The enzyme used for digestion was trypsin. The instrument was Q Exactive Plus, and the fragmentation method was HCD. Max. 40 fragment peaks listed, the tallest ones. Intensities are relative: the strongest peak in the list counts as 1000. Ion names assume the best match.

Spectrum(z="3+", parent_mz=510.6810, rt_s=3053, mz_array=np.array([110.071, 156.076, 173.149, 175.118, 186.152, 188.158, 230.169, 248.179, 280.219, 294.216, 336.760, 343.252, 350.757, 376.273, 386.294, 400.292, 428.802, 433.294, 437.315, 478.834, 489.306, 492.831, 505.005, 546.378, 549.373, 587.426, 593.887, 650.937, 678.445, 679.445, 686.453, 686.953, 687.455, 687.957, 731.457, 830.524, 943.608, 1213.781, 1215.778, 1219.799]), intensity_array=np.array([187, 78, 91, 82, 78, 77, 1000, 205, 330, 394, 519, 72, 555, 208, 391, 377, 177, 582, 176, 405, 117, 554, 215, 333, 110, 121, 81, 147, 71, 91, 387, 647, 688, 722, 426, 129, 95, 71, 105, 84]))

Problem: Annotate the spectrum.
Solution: [(376.273, "y1"), (433.294, "y2"), (546.378, "y3"), (731.457, "y5"), (830.524, "y6"), (943.608, "y7"), (587.426, "b1"), (294.216, "b1^2"), (350.757, "b2^2"), (400.292, "b3^2"), (428.802, "b4^2"), (492.831, "b5^2"), (549.373, "b6^2"), (505.005, "parent-17^3"), (230.169, "tag ion")]

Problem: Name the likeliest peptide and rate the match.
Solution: (+229.16)-K(+229.16)LVGQLGK(+229.16) (99%)

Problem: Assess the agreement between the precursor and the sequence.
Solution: Calc. m/z 510.6831, error -4.0 ppm.

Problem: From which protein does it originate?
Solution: Acetyl-CoA carboxylase 2 (Acacb, E9Q4Z2), residues 2247 to 2254.